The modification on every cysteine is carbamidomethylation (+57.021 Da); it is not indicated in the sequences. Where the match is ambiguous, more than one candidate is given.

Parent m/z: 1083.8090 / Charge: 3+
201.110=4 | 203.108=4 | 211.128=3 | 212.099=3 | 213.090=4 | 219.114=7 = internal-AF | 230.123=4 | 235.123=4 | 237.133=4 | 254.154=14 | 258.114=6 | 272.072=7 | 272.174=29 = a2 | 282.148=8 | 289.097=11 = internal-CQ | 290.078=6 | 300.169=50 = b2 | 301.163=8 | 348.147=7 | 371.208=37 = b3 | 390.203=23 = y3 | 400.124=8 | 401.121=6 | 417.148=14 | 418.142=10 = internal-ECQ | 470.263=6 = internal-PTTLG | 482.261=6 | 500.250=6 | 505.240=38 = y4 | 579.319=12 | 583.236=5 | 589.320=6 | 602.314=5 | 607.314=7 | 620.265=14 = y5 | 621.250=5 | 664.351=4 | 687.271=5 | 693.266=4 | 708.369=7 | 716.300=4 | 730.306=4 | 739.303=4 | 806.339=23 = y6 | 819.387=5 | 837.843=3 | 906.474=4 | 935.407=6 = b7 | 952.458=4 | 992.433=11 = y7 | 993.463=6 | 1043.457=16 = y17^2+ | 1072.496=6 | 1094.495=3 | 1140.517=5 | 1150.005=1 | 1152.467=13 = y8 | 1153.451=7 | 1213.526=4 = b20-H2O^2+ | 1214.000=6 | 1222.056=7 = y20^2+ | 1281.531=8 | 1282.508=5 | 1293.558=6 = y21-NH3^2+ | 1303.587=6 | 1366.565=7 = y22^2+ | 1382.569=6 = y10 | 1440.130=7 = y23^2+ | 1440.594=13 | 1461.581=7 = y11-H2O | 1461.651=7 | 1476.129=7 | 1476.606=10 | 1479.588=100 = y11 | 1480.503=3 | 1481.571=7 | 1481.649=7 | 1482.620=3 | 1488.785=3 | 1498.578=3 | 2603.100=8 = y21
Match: LWAFECQQTPTTLGHPTECWWDDTNR (confidence 0.99)
Calculated monoisotopic mass: 3248.4080 Da | Precursor mass error: -0.9 ppm | Intensity explained: 57% | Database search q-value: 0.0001 | Protein match: Dermatopontin (dpt, A0A8K9VFL0) | Location: 71-96 | Order not shown by the fragments: L1-W2, Q8-T9, P10-H15, T17-E18, T24-R26

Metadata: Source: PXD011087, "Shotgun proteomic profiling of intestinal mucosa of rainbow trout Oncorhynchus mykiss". The sample is from Oncorhynchus mykiss. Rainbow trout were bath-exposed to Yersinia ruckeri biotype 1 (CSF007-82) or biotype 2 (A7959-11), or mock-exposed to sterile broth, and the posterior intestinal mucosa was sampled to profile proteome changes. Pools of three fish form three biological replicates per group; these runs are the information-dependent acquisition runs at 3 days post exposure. Sample details: material: posterior intestinal mucosa; treatment: mock exposure (sterile tryptic soya broth); time: 3 days post exposure; extract: FASP tryptic digest. Proteins were cut into peptides with trypsin. Measurements were performed with TripleTOF 5600 as the instrument.